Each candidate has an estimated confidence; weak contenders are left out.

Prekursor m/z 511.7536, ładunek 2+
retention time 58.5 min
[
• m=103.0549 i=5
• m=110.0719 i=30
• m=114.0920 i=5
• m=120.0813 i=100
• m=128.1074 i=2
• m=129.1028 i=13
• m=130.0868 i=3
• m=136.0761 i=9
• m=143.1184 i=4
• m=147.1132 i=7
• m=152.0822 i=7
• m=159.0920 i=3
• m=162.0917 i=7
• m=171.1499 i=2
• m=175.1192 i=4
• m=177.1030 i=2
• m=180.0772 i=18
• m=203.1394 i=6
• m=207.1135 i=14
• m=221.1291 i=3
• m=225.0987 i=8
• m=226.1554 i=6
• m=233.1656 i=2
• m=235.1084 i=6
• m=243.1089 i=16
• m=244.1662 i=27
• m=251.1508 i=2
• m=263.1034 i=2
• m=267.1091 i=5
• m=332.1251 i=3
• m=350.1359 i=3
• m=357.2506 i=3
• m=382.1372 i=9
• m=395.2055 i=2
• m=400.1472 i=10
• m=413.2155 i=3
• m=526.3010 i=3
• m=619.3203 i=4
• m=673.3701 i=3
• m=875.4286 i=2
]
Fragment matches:
y2+	243.1089
y4+	413.2155
y4++	207.1135
y5+	526.3010
y6+	673.3701
y8+	875.4286
b2+	235.1084
b3+	350.1359
y2-H2O+	225.0987
y4-H2O+	395.2055
b3-H2O+	332.1251
int. LH	251.1508
int. DF	263.1034
immonium H	110.0719
immonium F	120.0813
Peptide: FSDFLGLHS
How sure: firm
Formula: C48H67N11O14; Monoisotopic mass: 1021.4869 Da; Error: +5.6 ppm; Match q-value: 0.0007; Residues whose order the peaks leave open: G6-L7, H8-S9

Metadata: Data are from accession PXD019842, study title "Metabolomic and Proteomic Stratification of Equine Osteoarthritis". Taxonomy: Equus caballus. Cleaved with trypsin. The spectra were recorded on Q Exactive.